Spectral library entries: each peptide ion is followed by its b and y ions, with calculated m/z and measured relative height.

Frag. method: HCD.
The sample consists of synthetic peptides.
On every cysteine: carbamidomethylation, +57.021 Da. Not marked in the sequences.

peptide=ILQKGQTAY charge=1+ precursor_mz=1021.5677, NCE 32
227.175	42	b2
355.234	66	b3
483.329	19	b4
540.350	36	b5
667.341	100	y6
668.409	38	b6
769.457	20	b7
795.400	23	y7
840.494	26	b8
908.484	12	y8

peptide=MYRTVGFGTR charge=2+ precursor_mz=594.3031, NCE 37
175.119	89	y1
276.167	5	y2
295.111	16	b2
333.188	10	y3
447.251	17	y8^2+
451.212	28	b3
480.257	11	y4
507.247	5	b9^2+
528.783	13	y9^2+
537.278	65	y5
552.260	10	b4
636.346	50	y6
651.328	12	b5
708.350	27	b6
737.394	100	y7
855.418	21	b7
912.440	29	b8
1013.487	10	b9

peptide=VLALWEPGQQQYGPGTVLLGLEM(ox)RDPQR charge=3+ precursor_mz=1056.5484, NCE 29
175.119	1	y1
213.160	12	b2
284.197	31	b3
397.281	10	b4
400.230	28	y3
409.701	1	y6^2+
474.222	1	y7^2+
559.275	2	y9^2+
583.360	9	b5
615.817	1	y10^2+
672.359	1	y11^2+
712.403	15	b6
721.893	1	y12^2+
809.456	1	b7
818.394	1	y6
849.454	3	y15^2+
877.965	10	y16^2+
959.496	7	y17^2+
994.536	1	b9
1023.525	6	y18^2+
1087.555	7	y19^2+
1151.584	2	y20^2+
1180.095	5	y21^2+
1228.621	100	y22^2+
1230.626	1	y10
1293.142	22	y23^2+
1386.182	15	y24^2+
1442.724	2	y25^2+
1478.243	2	y26^2+

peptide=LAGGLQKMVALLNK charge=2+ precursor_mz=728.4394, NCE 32
147.113	83	y1
185.128	36	b2
242.150	13	b3
261.156	100	y2
299.171	39	b4
374.240	37	y3
485.281	11	b10^2+
487.324	11	y4
540.314	13	b6
558.361	18	y5
636.379	57	y12^2+
657.429	14	y6
671.897	63	y13^2+
788.470	37	y7
799.449	20	b8
898.518	52	b9
916.565	21	y8
969.555	52	b10
1044.623	15	y9
1082.639	37	b11

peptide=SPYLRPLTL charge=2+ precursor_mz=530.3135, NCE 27
132.102	53	y1
185.092	39	b2
233.150	25	y2
309.174	2	b5^2+
346.234	1	y3
348.155	21	b3
357.700	1	b6^2+
414.242	7	b7^2+
438.271	5	y7^2+
443.286	16	y4
461.239	6	b4
464.766	18	b8^2+
486.797	100	y8^2+
599.388	38	y5
617.341	23	b5
712.472	61	y6
714.393	1	b6
827.477	21	b7
875.535	90	y7
972.588	5	y8

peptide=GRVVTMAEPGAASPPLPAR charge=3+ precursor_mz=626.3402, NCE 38
172.108	7	y3^2+
175.119	46	y1
277.176	9	y5^2+
325.703	27	y6^2+
343.209	25	y3
404.737	8	y8^2+
553.346	50	y5
617.333	7	y13^2+
644.355	24	b6
650.398	99	y6
715.392	43	b7
737.430	38	y7
808.468	36	y8
816.432	58	b17^2+
844.435	100	b8
879.505	15	y9
936.526	33	y10
998.509	14	b10
1033.579	22	y11
1069.546	7	b11

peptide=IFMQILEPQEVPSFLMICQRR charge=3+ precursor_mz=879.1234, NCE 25
175.119	1	y1
261.160	14	b2
392.200	4	b3
520.259	17	b4
633.343	13	b5
654.339	2	y10^2+
703.873	3	y11^2+
746.427	5	b6
768.395	2	y12^2+
832.424	2	y13^2+
875.470	8	b7
880.950	100	y14^2+
945.472	37	y15^2+
1002.014	61	y16^2+
1058.556	23	y17^2+
1122.585	11	y18^2+
1123.586	8	y8
1188.105	10	y19^2+

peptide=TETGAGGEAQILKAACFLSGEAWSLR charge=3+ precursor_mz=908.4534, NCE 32
175.119	28	y1
231.098	100	b2
288.203	8	y2
332.145	12	b3
375.235	14	y3
389.167	4	b4
460.204	10	b5
517.225	3	b6
561.314	16	y4
632.352	22	y5
761.394	7	y6
798.404	19	y14^2+
818.416	39	y7
854.946	13	y15^2+
905.448	75	y8
911.488	7	y16^2+
975.517	9	y17^2+
1011.035	15	y18^2+
1015.469	5	b11
1018.532	36	y9
1075.557	7	y19^2+
1104.068	12	y20^2+
1132.578	33	y21^2+
1165.600	23	y10
1168.097	10	y22^2+
1196.608	19	y23^2+
1247.131	28	y24^2+
1325.631	29	y11
1396.668	27	y12
1467.705	31	y13
1595.800	14	y14